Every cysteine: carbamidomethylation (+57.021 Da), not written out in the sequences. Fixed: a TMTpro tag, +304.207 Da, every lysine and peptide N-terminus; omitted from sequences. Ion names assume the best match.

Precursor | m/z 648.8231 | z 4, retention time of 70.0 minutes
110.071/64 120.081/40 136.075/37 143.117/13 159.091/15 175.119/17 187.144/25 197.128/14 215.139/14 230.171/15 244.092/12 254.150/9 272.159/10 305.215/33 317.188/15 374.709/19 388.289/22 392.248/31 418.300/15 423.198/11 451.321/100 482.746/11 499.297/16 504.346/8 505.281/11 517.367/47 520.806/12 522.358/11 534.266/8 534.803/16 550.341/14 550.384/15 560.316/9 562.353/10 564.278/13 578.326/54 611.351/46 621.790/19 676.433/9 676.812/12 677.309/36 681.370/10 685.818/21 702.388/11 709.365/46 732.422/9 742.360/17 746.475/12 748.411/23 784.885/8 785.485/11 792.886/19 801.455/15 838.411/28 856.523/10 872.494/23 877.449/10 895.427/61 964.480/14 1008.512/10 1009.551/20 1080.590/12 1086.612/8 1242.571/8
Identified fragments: 451.321: y1 +K | 611.351: y2 +C | 748.411: y3 +H | 374.709: y3++ | 877.449: y4 +E | 964.480: y5 +S | 482.746: y5++ | 564.278: y6++ +Y | 1242.571: y7 +D | 621.790: y7++ | 685.818: y8++ +Q | 742.360: y9++ +L | 792.886: y10++ +T | 392.248: b1 +S | 578.326: b2 +W | 709.365: b3 +M | 838.411: b4 +E | 895.427: b5 +G | 1008.512: b6 +L | 676.812: y8-H2O++ | 677.309: y8-NH3++ | 560.316: b2-H2O | 681.370: a3 | 187.144: internal-LT-CO | 197.128: internal-LT-H2O | 215.139: internal-LT | 244.092: internal-QD | 254.150: internal-GLT-H2O | 272.159: internal-GLT | 110.071: immonium H | 136.075: immonium Y | 159.091: immonium W | 305.215: cleaved tag
ID: SWMEGLTLQDYSEHCK [very strong, 99%]
PTMs: only the fixed ones; Elemental formula: C101[13C]14H176N24[15N]4O35S2; Monoisotopic mass: 2591.2645 Da; Precursor error: -0.5 ppm; Intensity explained: 65%; Bond coverage: 15 of 15; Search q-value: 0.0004; From protein: 26S proteasome non-ATPase regulatory subunit 14 (PSMD14, O00487); Location: 224-239; Organism: Homo sapiens; Measured neutral mass: 2591.263 Da; Order not shown by the fragments: none

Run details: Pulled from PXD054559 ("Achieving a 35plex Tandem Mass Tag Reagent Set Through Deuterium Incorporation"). The sample is from Homo sapiens. The sample: material: cells. The enzyme used for digestion was trypsin. Fragmentation: HCD.